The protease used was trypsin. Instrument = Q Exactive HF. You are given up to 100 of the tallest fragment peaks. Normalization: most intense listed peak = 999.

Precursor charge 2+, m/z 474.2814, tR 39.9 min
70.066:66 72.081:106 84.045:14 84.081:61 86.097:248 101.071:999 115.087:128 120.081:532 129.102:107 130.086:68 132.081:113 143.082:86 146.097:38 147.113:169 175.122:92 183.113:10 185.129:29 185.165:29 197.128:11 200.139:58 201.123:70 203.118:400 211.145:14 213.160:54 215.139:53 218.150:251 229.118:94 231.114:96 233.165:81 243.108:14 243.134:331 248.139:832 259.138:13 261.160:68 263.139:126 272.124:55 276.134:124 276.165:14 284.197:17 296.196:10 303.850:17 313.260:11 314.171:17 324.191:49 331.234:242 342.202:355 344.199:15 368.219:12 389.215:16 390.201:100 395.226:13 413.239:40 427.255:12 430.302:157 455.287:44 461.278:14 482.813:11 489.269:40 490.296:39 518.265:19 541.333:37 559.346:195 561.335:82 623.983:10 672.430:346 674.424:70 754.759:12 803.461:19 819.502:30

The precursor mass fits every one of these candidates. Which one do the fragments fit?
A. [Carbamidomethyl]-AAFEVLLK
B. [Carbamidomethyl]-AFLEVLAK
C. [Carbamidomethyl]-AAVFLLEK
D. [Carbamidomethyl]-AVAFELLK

B fits best. Matched ions (b and y): 2 for A, 10 for B, 2 for C and 2 for D.

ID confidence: very likely, 90%
Explained peaks:
* 72.081 = immonium V
* 84.045 = immonium E-H2O
* 84.081 = immonium K-NH3
* 86.097 = immonium L/I
* 101.071 = a1
* 120.081 = immonium F
* 129.102 = y1-H2O
* 130.086 = y1-NH3
* 147.113 = y1
* 185.129 = int. LA
* 185.165 = int. VL-CO
* 200.139 = y2-H2O
* 201.123 = y2-NH3
* 213.160 = int. VL
* 215.139 = int. LE-CO
* 218.150 = y2
* 229.118 = int. EV
* 233.165 = int. FL-CO
* 243.134 = int. LE
* 248.139 = a2
* 261.160 = int. FL
* 276.134 = b2
* 284.197 = int. VLA
* 324.191 = int. LEV-H2O
* 331.234 = y3
* 342.202 = int. LEV
* 389.215 = b3
* 390.201 = int. FLE
* 413.239 = int. EVLA
* 430.302 = y4
* 455.287 = int. LEVL
* 489.269 = int. FLEV
* 518.265 = b4
* 541.333 = y5-H2O
* 559.346 = y5
* 672.430 = y6
* 819.502 = y7